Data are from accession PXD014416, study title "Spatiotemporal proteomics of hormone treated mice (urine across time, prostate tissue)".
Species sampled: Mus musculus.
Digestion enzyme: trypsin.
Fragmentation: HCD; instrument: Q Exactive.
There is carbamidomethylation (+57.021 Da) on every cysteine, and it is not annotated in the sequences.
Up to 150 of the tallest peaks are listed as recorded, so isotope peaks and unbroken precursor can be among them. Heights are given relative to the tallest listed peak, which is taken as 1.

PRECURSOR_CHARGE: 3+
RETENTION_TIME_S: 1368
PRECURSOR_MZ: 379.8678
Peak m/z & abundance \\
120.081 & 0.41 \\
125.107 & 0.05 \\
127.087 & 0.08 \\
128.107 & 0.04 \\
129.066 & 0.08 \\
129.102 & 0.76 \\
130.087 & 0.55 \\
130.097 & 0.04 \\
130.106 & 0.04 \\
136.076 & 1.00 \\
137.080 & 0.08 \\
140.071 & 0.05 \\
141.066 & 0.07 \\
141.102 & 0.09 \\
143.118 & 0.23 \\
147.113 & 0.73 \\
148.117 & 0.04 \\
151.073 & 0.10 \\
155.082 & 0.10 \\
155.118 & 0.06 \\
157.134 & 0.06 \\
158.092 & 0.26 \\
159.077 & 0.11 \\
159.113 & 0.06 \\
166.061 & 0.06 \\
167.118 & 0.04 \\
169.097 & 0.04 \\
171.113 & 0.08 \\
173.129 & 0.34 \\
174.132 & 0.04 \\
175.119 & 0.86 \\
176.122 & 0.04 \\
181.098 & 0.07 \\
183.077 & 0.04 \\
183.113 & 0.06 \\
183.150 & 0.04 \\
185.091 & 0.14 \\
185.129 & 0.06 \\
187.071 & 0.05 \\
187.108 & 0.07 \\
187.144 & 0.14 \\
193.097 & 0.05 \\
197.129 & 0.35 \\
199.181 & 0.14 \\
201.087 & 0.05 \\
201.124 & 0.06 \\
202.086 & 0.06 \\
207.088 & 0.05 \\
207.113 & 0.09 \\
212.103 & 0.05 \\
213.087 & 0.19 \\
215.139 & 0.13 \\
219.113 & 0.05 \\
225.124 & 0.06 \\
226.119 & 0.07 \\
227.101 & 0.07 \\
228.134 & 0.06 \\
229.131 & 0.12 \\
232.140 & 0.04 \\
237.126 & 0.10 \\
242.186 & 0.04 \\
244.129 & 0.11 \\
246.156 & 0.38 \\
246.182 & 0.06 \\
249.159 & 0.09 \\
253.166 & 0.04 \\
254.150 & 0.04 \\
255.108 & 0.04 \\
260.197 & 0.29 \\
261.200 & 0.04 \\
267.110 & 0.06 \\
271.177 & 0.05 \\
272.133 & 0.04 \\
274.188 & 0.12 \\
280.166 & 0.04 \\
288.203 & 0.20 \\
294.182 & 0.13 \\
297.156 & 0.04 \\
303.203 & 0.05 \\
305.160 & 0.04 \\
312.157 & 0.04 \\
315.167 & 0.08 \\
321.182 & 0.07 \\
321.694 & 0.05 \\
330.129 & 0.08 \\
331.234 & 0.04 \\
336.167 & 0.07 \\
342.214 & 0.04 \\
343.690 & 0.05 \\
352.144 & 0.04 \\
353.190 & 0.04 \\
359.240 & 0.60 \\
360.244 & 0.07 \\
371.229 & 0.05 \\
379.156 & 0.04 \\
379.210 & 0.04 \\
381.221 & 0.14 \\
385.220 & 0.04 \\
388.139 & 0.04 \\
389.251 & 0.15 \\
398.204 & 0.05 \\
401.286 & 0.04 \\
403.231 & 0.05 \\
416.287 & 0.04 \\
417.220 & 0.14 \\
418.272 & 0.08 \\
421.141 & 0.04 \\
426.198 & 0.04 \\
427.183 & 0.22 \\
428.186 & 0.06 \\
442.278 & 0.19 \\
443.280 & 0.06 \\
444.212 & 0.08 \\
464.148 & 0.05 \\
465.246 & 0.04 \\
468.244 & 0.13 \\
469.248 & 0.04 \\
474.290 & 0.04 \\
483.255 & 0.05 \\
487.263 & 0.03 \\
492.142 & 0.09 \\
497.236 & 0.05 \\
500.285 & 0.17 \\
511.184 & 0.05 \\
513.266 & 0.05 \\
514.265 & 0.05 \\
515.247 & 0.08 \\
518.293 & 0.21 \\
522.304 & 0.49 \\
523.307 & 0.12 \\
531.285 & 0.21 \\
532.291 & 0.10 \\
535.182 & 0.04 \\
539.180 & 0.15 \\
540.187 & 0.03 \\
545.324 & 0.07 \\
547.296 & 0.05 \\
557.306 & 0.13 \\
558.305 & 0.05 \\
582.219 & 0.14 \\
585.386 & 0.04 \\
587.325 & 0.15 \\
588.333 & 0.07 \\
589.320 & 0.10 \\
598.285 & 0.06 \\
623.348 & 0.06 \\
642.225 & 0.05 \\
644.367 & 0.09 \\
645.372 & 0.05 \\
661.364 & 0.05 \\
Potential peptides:
- KDAEATYLAR - 99%
Formula: C49H80N14O17
Monoisotopic mass: 1136.5826 Da
Bonds covered: 8 of 9
Protein match: Keratin, type I cytoskeletal 19 (Krt19, P19001)
Observed mass: 1136.582 Da
Stretches of unproven order: K1-D2
Peak annotations: 136.076 is imm Y, 137.080 is imm Y isotope, 158.092 is y(1)-17, 175.119 is y(1), 176.122 is y(1) isotope, 226.119 is b(2)-18, 227.101 is b(2)-17, 229.131 is y(2)-17, 244.129 is b(2), 246.156 is y(2), 297.156 is b(3)-18, 315.167 is b(3), 342.214 is y(3)-17, 359.240 is y(3), 360.244 is y(3) isotope, 426.198 is b(4)-18, 427.183 is b(4)-17, 428.186 is b(4)-17 isotope, 444.212 is b(4), 497.236 is b(5)-18, 515.247 is b(5), 522.304 is y(4), 523.307 is y(4) isotope, 598.285 is b(6)-18, 623.348 is y(5)